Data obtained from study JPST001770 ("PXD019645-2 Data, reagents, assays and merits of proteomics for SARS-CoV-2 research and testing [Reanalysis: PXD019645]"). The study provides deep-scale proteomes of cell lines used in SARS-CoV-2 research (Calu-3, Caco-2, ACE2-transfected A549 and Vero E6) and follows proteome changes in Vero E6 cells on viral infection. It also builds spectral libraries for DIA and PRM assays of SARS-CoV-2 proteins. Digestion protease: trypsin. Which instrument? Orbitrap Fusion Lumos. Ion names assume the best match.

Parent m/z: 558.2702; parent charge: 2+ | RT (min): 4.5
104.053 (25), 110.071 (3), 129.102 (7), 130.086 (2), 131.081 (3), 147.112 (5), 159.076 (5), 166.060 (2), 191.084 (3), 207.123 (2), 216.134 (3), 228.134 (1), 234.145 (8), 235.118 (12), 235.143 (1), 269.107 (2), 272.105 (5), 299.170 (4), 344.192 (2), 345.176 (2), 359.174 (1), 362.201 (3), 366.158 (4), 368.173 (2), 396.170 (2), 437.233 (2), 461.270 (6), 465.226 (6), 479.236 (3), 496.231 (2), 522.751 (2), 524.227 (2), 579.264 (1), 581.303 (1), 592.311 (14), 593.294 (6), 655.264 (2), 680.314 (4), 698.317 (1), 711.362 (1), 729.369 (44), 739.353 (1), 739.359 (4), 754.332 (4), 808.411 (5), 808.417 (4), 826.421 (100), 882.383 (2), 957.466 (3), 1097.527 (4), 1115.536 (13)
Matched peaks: 147.112 y1, 234.145 y2, 362.201 y3, 461.270 y4, 592.311 y5, 729.369 y6, 826.421 y7, 957.466 y8, 479.236 y8++, 522.751 y9++, 159.076 b2, 524.227 b5, 655.264 b6, 754.332 b7, 129.102 y1-H2O, 130.086 y1-NH3, 216.134 y2-H2O, 344.192 y3-H2O, 345.176 y3-NH3, 711.362 y6-H2O, 808.411 y7-H2O, 272.105 b3-H2O, 131.081 a2, 496.231 a5, 1115.536 precursor, 207.123 int(PH-CO), 228.134 int(VQ), 235.118 int(PH), 269.107 int(HM), 359.174 int(MVQ), 366.158 int(MPH), 368.173 int(HMV), 465.226 int(PHMV), 680.314 int(PHMVQS), 104.053 M immonium, 110.071 H immonium
Best candidate: ASMPHMVQSK (confidence 0.99)
PTMs: none
Explained intensity: 89%
Cleavages seen: 9 of 9